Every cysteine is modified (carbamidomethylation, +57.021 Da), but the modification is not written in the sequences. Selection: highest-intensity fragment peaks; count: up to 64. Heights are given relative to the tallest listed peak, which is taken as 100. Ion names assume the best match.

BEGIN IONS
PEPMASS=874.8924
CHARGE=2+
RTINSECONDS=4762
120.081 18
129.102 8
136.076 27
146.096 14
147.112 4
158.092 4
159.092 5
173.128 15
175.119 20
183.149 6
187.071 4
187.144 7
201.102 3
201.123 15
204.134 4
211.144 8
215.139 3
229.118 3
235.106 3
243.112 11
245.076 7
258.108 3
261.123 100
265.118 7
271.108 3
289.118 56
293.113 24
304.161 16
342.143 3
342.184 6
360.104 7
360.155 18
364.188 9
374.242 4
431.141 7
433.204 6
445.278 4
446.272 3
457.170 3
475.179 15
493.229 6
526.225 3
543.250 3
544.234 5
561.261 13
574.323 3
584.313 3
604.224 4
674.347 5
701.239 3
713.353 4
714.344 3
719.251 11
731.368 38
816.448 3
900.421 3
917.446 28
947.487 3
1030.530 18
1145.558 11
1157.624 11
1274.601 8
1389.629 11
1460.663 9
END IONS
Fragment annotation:
* 120.08 = imm. F
* 158.09 = y1-NH3
* 159.09 = imm. W
* 175.12 = y1
* 187.07 = internal-AD
* 201.12 = internal-DL-CO
* 229.12 = internal-DL
* 245.08 = internal-DE
* 258.11 = internal-QE
* 261.12 = a2
* 271.11 = b2-H2O
* 289.12 = b2
* 304.16 = y2
* 342.14 = b3-H2O
* 360.10 = internal-DED
* 360.16 = b3
* 431.14 = internal-ADED
* 433.20 = y3
* 457.17 = b4-H2O
* 475.18 = b4
* 543.25 = y4-H2O
* 544.23 = y4-NH3
* 561.26 = y4
* 604.22 = b5
* 674.35 = y5
* 701.24 = b6-H2O
* 713.35 = y6-H2O
* 714.34 = y6-NH3
* 719.25 = b6
* 731.37 = y6
* 900.42 = y7-NH3
* 917.45 = y7
* 1030.53 = y8
* 1145.56 = y9
* 1274.60 = y10
* 1389.63 = y11
* 1460.66 = y12
Rank 1: (+26)-DFADEDLWGIQEER
Estimated confidence: 85%
Alternative assignments: none
Calculated mass: 1747.7689 Da
Precursor mass error: +0.7 ppm
Matched intensity: 71%
Backbone bonds with an ion: 12 of 13
Protein: Flagellar filament outer layer protein (flaA, Q73M00)

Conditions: The biological source of the sample is Treponema denticola ATCC 35405. The sample: strain: ATCC 35405. The protease used was trypsin. Acquisition was done on Q Exactive.